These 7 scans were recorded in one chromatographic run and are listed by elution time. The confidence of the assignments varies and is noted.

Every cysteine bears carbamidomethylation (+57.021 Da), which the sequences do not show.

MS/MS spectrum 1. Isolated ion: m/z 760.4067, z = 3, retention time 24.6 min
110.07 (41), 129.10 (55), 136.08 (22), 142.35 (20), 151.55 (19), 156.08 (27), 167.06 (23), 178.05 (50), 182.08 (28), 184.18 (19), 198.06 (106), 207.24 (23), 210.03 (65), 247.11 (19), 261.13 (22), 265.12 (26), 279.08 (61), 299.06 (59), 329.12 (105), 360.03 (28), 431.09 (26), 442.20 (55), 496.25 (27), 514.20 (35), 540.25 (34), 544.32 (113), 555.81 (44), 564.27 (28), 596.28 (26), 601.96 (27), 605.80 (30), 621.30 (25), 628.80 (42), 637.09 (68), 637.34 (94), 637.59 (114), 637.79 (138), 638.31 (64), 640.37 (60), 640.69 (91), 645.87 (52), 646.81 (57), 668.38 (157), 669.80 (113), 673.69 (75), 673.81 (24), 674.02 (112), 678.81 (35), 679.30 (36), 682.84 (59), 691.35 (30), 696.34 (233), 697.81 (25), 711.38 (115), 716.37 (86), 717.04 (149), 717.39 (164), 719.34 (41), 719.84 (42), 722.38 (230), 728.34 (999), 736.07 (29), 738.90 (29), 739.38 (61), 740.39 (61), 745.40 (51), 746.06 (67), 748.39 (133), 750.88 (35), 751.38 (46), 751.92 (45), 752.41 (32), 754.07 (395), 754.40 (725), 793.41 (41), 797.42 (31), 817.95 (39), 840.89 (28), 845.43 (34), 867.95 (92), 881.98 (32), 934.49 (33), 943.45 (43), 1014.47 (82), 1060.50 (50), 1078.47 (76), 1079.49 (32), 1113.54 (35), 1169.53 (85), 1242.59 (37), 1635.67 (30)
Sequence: ETERQLGEAHGRLKEQRQL as its M+1 isotope (90%)
Modifications: none
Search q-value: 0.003
Protein: Early endosome antigen 1 (EEA1, Q15075)
Assigned peaks: 544.32 (y4), 668.38 (y11++), 817.95 (y14++), 881.98 (y15++), 943.45 (b8), 1014.47 (b9), 682.84 (b12++), 739.38 (b13++), 867.95 (b15++), 752.41 (y13-H2O++), 596.28 (b11-NH3++), 754.07 (precursor-H2O+++), 754.40 (precursor-NH3+++), 110.07 (imm H)

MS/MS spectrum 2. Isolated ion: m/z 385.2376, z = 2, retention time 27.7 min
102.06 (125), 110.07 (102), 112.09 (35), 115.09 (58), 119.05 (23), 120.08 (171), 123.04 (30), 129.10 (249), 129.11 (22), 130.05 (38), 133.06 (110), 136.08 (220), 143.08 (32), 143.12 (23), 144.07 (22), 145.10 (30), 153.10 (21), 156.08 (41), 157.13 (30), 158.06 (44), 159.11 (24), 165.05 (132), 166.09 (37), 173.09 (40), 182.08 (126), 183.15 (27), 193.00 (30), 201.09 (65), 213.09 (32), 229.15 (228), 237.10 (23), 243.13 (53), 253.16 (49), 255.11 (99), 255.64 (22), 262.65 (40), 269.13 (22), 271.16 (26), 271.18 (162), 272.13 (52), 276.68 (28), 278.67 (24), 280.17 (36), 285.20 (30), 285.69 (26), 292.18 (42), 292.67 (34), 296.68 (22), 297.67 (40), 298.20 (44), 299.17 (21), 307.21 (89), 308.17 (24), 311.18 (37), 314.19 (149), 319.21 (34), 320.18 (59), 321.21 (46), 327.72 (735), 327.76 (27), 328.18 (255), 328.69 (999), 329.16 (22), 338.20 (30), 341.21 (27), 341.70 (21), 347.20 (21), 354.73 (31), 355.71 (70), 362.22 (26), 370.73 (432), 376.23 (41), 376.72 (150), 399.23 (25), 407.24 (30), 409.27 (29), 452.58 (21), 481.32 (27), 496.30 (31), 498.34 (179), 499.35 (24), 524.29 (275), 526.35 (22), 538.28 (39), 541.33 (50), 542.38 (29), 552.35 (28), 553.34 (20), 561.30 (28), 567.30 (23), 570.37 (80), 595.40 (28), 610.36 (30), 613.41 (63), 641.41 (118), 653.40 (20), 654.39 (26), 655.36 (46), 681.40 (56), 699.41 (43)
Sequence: no confident match

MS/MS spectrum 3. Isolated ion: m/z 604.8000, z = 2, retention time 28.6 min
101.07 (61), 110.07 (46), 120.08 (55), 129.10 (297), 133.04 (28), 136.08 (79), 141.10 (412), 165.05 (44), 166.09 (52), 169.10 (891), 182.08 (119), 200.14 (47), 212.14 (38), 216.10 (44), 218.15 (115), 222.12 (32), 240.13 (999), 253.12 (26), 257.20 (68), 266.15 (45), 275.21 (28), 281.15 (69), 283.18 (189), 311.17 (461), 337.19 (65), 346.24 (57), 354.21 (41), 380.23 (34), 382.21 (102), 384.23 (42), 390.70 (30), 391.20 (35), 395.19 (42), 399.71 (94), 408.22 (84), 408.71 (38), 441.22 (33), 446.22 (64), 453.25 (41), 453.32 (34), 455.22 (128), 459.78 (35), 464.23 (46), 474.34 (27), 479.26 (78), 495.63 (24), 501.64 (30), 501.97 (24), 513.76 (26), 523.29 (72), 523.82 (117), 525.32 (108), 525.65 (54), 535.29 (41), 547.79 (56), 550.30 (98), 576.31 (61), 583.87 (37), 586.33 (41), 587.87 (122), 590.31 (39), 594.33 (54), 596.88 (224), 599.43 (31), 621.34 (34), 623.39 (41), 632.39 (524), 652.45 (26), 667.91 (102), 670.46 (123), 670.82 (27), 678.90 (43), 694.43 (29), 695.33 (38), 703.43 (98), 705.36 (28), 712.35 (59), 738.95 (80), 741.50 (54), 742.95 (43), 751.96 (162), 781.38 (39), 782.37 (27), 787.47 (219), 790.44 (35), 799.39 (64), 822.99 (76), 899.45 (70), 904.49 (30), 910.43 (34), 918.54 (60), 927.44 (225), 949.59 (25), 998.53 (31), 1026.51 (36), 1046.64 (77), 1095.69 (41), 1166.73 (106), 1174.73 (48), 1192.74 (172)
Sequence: QVRPACSQVY as its M+1 isotope (85%)
Modifications: only the fixed ones
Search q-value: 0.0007
Protein: Membrane-associated phosphatidylinositol transfer protein 3 (PITPNM3, Q9BZ71)
Assigned peaks: 182.08 (y1), 281.15 (y2), 384.23 (b3), 712.35 (b6), 799.39 (b7), 927.44 (b8), 464.23 (b8++), 1026.51 (b9), 513.76 (b9++), 535.29 (b5-NH3), 695.33 (b6-NH3), 781.38 (b7-H2O), 391.20 (b7-H2O++), 455.22 (b8-H2O++), 101.07 (a1), 200.14 (a2), 899.45 (a8), 133.04 (imm C(cam)), 136.08 (imm Y)

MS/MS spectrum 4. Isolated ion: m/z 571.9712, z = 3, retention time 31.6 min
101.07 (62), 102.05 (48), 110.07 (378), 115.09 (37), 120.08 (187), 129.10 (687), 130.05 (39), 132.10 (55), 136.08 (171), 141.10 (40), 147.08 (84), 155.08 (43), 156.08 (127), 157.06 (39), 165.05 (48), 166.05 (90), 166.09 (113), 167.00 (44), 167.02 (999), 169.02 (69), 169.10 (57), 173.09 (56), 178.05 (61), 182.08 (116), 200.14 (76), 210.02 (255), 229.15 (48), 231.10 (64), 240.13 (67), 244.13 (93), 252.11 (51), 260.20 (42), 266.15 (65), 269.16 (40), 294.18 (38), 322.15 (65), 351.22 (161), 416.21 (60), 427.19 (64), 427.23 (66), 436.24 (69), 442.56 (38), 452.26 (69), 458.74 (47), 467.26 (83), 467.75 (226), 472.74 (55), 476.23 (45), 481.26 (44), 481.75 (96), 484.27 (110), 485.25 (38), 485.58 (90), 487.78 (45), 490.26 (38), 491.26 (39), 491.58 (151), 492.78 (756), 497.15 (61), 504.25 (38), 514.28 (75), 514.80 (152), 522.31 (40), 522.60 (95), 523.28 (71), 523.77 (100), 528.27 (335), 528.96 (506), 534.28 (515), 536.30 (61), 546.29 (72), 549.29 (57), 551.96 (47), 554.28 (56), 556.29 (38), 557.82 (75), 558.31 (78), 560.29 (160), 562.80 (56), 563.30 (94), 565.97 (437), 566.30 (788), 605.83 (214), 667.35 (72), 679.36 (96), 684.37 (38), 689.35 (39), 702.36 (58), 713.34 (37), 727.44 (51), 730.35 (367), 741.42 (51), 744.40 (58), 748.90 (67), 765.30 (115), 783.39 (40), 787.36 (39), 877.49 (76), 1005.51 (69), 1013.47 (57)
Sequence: EARFPEGPERREKL (99%)
Modifications: none
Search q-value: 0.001
Protein: Rho guanine nucleotide exchange factor 2 (ARHGEF2, Q92974)
Assigned peaks: 132.10 (y1), 260.20 (y2), 351.22 (y5++), 492.78 (y8++), 605.83 (y10++), 679.36 (y11++), 528.96 (y13+++), 504.25 (b4), 730.35 (b6), 1013.47 (b9), 484.27 (y8-NH3++), 748.90 (y12-NH3++), 783.39 (b13-NH3++), 102.05 (a1), 173.09 (a2), 702.36 (a6), 565.97 (precursor-H2O+++), 566.30 (precursor-NH3+++), 120.08 (imm F)

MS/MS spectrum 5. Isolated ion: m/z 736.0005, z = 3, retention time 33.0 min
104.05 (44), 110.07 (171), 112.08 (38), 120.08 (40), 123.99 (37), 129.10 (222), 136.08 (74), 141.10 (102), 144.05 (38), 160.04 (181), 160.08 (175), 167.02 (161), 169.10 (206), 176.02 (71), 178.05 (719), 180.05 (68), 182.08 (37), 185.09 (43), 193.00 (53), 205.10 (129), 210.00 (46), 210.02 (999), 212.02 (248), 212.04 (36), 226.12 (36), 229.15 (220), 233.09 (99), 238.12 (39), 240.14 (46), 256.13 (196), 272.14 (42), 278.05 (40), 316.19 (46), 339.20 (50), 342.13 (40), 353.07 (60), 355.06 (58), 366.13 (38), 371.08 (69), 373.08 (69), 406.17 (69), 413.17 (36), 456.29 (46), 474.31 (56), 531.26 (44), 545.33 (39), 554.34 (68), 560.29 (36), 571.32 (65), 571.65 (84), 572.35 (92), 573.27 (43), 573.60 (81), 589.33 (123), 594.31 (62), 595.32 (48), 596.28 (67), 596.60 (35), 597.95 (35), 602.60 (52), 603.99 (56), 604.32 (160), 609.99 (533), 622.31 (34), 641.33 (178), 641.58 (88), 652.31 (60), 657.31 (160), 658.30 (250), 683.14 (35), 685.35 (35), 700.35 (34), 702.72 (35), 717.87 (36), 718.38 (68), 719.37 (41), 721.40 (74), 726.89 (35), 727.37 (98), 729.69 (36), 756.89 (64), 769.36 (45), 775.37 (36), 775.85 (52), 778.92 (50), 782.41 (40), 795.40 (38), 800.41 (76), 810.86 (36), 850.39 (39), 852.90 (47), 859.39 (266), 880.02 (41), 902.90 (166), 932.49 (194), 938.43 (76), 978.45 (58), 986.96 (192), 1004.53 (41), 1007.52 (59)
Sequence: MTPASPAGSERSPSPSSTAHSY as its M+1 isotope (90%)
Modifications: none
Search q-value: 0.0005
Protein: Protein bassoon (BSN, Q9UPA5)
Assigned peaks: 182.08 (y1), 406.17 (y3), 810.86 (y16++), 859.39 (y17++), 902.90 (y18++), 938.43 (y19++), 986.96 (y20++), 658.30 (y20+++), 233.09 (b2), 850.39 (y17-H2O++), 978.45 (y20-NH3++), 205.10 (a2), 104.05 (imm M), 110.07 (imm H), 136.08 (imm Y)

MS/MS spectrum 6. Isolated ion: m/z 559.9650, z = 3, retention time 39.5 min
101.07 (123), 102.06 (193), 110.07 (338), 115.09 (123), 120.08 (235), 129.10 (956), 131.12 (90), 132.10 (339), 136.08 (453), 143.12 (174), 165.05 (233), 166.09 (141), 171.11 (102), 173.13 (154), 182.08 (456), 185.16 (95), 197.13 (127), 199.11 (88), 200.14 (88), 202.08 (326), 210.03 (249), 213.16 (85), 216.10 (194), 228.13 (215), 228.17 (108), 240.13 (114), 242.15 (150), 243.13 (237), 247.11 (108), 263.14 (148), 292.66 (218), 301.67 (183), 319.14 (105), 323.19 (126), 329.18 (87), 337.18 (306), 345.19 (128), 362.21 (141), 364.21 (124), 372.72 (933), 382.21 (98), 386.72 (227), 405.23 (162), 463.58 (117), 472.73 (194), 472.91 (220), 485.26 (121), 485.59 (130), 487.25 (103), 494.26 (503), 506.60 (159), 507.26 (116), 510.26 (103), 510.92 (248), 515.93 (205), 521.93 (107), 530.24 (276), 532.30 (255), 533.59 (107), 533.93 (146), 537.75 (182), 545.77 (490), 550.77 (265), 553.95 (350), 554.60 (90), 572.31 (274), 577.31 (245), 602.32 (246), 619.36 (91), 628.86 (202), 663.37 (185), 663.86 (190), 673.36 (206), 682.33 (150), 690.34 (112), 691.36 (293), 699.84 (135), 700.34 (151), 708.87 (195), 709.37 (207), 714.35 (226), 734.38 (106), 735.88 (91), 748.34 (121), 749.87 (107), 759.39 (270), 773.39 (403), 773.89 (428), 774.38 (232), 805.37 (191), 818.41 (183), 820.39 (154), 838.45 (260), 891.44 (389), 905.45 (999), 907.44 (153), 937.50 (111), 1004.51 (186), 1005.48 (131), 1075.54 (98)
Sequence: RTSKEAVSQRLCEL as its M+1 isotope (99%)
Modifications: only the fixed ones
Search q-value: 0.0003
Protein: AP-2 complex subunit alpha-2 (AP2A2, O94973)
Assigned peaks: 132.10 (y1), 818.41 (y6), 905.45 (y7), 1004.51 (y8), 1075.54 (y9), 345.19 (b3), 602.32 (b5), 301.67 (b5++), 673.36 (b6), 337.18 (b6++), 386.72 (b7++), 494.26 (b9++), 572.31 (b10++), 628.86 (b11++), 708.87 (b12++), 773.39 (b13++), 243.13 (y2-H2O), 292.66 (b5-H2O++), 485.26 (b9-H2O++), 553.95 (precursor-NH3+++), 329.18 (int KEA), 101.07 (imm Q), 102.06 (imm E), 709.37 (b12++ isotope), 773.89 (b13++ isotope)

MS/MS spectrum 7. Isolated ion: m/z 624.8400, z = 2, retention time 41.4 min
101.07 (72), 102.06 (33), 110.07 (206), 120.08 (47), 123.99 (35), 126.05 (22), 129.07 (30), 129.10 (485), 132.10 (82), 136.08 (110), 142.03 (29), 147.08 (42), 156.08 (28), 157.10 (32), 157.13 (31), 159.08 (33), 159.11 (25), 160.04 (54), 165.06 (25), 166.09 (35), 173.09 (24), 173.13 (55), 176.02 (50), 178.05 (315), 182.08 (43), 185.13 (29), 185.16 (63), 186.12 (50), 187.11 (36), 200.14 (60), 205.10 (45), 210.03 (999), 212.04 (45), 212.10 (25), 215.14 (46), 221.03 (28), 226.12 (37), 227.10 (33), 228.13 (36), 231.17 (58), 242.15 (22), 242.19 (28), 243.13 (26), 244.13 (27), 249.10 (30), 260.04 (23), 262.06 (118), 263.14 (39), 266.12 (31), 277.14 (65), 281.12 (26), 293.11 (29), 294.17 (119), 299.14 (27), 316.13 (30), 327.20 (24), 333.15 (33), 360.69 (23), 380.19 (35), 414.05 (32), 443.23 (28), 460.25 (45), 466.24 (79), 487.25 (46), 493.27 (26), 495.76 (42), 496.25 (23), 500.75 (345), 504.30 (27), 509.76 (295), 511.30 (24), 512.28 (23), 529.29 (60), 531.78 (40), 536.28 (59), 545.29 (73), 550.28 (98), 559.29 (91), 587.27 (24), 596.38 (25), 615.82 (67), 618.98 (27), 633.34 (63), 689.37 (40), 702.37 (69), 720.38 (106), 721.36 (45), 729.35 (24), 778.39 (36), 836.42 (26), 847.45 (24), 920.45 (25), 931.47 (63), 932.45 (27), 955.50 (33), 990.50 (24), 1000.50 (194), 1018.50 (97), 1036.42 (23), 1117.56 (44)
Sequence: HRPIESPGGSVL (99%)
Modifications: none
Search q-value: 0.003
Protein: E3 ubiquitin-protein ligase HUWE1 (HUWE1, Q7Z6Z7)
Assigned peaks: 132.10 (y1), 231.17 (y2), 529.29 (y6), 955.50 (y10), 294.17 (b2), 504.30 (b4), 633.34 (b5), 720.38 (b6), 360.69 (b6++), 931.47 (b9), 466.24 (b9++), 1018.50 (b10), 509.76 (b10++), 1117.56 (b11), 559.29 (b11++), 277.14 (b2-NH3), 702.37 (b6-H2O), 1000.50 (b10-H2O), 500.75 (b10-H2O++), 550.28 (b11-H2O++), 212.10 (int PGG), 226.12 (int GSV-H2O), 244.13 (int GSV), 299.14 (int SPGG), 102.06 (imm E), 110.07 (imm H)

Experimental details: The sample analysed here came from Homo sapiens. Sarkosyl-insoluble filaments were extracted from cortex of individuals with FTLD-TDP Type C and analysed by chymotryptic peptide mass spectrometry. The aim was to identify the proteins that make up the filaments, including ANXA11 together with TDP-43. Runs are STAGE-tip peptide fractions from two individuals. Protease: chymotrypsin. Fragmentation: HCD; instrument: Q Exactive Plus.